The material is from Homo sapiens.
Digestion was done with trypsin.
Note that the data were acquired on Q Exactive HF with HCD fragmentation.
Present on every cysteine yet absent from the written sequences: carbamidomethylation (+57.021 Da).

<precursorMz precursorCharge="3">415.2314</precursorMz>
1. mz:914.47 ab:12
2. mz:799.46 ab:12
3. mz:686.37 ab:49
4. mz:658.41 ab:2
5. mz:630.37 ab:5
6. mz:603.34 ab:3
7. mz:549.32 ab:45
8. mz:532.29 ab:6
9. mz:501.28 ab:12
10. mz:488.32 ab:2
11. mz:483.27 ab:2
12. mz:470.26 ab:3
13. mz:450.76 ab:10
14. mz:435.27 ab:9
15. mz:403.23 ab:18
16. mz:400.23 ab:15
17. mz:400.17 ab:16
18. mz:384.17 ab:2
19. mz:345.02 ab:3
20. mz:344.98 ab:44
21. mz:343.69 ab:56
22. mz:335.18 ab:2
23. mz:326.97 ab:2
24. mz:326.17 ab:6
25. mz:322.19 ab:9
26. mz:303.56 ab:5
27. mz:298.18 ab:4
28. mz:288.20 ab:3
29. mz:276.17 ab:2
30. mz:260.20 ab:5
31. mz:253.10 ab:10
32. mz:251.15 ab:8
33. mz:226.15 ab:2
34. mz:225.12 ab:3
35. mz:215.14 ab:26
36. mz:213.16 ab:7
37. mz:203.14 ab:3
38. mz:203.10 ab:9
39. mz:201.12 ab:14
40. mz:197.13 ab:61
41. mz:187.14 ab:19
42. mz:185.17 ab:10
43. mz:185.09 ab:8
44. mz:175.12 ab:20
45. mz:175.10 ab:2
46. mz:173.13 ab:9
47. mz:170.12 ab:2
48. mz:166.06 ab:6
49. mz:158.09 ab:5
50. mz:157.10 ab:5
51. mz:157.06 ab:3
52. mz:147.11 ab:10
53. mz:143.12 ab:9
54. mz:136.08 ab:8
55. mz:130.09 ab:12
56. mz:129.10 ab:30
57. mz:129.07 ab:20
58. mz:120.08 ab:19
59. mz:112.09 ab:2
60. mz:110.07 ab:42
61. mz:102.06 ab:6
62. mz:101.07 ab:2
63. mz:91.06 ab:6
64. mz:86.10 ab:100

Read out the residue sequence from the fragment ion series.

The neutral mass is 1242.672 Da for the 3+ precursor at m/z 415.2314.

y ladder (C-terminus first), start = water + proton (19.018):
y1 175.12: +156.10 = R
y2 322.19: +147.07 = F
y3 435.27: +113.08 = L/I
y4 549.32: +114.05 = N
y5 686.37: +137.05 = H
y6 799.46: +113.09 = L/I
Last y -> MH+ (whole peptide): 444.22 = a stretch of undetermined residues

Putting the steps together: [gap 444.22]LHNLFR. This is not a full sequence. L is written for L/I.

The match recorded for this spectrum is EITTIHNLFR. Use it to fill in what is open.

444.22 Da is EITT, whose residues add up to 444.222.
Calculated mass 1242.672 Da; observed 1242.672 Da.

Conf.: 99%
Annotation:
86.10,immonium L/I
102.06,a1
110.07,immonium H
112.09,immonium R-NH3
120.08,immonium F
158.09,y1-NH3
175.12,y1
185.09,internal TT-H2O
203.10,internal TT
215.14,a2
225.12,b2-H2O
251.15,internal IH
322.19,y2
326.17,b3-H2O
335.18,y5-NH3^2+
343.69,y5^2+
400.23,y6^2+
435.27,y3
450.76,y7^2+
501.28,y8^2+
532.29,y4-NH3
549.32,y4
686.37,y5
799.46,y6